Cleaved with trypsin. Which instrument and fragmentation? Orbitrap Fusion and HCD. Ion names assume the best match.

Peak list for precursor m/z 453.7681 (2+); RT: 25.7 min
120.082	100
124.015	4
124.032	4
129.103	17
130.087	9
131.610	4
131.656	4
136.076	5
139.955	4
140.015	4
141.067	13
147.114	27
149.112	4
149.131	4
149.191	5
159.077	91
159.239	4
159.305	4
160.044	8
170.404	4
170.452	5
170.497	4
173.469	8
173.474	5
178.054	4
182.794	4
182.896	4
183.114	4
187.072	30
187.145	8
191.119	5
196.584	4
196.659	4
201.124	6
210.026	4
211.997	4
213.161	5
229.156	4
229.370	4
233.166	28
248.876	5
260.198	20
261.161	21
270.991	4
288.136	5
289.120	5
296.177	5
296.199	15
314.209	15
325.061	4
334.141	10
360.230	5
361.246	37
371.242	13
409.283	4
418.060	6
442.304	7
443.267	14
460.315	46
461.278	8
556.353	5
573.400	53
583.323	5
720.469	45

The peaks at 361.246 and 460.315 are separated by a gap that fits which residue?
The interval measures 99.069 and matches valine (V), residue mass 99.068.

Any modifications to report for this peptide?
None.

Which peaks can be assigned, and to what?
y(1)	147.114
y(2)	260.198
y(3)	361.246
y(4)	460.315
y(5)	573.400
y(6)	720.469
b(2)	187.072
b(3)	334.141
y(1)-H2O	129.103
y(1)-NH3	130.087
y(4)-H2O	442.304
a(2)	159.077
int. VT-H2O	183.114
int. VT	201.124
int. LV	213.161
int. FL-CO	233.166
int. FL	261.161
int. LVT-H2O	296.199
int. LVT	314.209
int. FLV	360.230
int. FLVT	461.278
imm F	120.082

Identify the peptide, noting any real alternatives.
DAFLVTIK [very high]

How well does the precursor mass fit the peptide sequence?
Taking 453.7684 as the calculated m/z, the error equals -0.6 ppm.

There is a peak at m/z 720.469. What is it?
The peak at m/z 720.469 is y(6): the last 6 residues (FLVTIK), charge 1+.